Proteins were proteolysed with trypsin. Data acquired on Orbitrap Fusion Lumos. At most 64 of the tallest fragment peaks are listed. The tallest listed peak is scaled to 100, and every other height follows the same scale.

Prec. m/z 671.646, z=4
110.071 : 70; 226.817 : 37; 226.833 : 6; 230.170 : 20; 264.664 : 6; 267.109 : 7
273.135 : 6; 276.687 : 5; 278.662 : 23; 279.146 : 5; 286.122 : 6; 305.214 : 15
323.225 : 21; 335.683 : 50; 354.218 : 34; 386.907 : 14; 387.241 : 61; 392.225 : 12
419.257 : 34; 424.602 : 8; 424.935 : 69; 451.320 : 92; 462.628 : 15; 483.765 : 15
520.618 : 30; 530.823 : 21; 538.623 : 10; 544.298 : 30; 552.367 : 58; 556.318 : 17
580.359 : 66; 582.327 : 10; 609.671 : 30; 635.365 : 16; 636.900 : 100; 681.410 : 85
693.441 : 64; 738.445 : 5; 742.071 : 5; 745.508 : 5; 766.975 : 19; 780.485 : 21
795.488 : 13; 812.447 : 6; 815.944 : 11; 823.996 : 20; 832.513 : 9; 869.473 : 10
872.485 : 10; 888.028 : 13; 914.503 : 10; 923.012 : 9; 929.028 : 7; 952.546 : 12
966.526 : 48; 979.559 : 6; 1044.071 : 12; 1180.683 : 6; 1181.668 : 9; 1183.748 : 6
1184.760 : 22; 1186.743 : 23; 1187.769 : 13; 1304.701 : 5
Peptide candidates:
  (tmtpro)-GHK(tmtpro)EVLIFGGQEVETK(tmtpro): 0.99
Formula: C103[13C]21H202N24[15N]6O34; Intensity explained: 58%; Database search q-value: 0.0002; Neutral mass: 2682.555 Da; Residues whose order the peaks leave open: G1-E4
Fragment annotation:
110.071 : 70 <Imm-H>; 226.817 : 37 <n/a>; 226.833 : 6 <n/a>; 230.170 : 20 <n/a>; 264.664 : 6 <n/a>; 267.109 : 7 <n/a>
273.135 : 6 <n/a>; 276.687 : 5 <y2++>; 278.662 : 23 <n/a>; 279.146 : 5 <n/a>; 286.122 : 6 <n/a>; 305.214 : 15 <tag ion>
323.225 : 21 <n/a>; 335.683 : 50 <n/a>; 354.218 : 34 <b4+++>; 386.907 : 14 <n/a>; 387.241 : 61 <b5+++>; 392.225 : 12 <n/a>
419.257 : 34 <n/a>; 424.602 : 8 <n/a>; 424.935 : 69 <b6+++>; 451.320 : 92 <y1>; 462.628 : 15 <b7+++>; 483.765 : 15 <n/a>
520.618 : 30 <n/a>; 530.823 : 21 <b4++>; 538.623 : 10 <n/a>; 544.298 : 30 <n/a>; 552.367 : 58 <y2>; 556.318 : 17 <n/a>
580.359 : 66 <b5++>; 582.327 : 10 <n/a>; 609.671 : 30 <n/a>; 635.365 : 16 <b12+++>; 636.900 : 100 <b6++>; 681.410 : 85 <y3>
693.441 : 64 <b7++>; 738.445 : 5 <n/a>; 742.071 : 5 <n/a>; 745.508 : 5 <n/a>; 766.975 : 19 <b8++>; 780.485 : 21 <y4>
795.488 : 13 <b9++>; 812.447 : 6 <n/a>; 815.944 : 11 <n/a>; 823.996 : 20 <b10++>; 832.513 : 9 <n/a>; 869.473 : 10 <n/a>
872.485 : 10 <n/a>; 888.028 : 13 <b11++>; 914.503 : 10 <n/a>; 923.012 : 9 <n/a>; 929.028 : 7 <n/a>; 952.546 : 12 <b12++>
966.526 : 48 <n/a>; 979.559 : 6 <n/a>; 1044.071 : 12 <n/a>; 1180.683 : 6 <n/a>; 1181.668 : 9 <n/a>; 1183.748 : 6 <n/a>
1184.760 : 22 <n/a>; 1186.743 : 23 <n/a>; 1187.769 : 13 <n/a>; 1304.701 : 5 <n/a>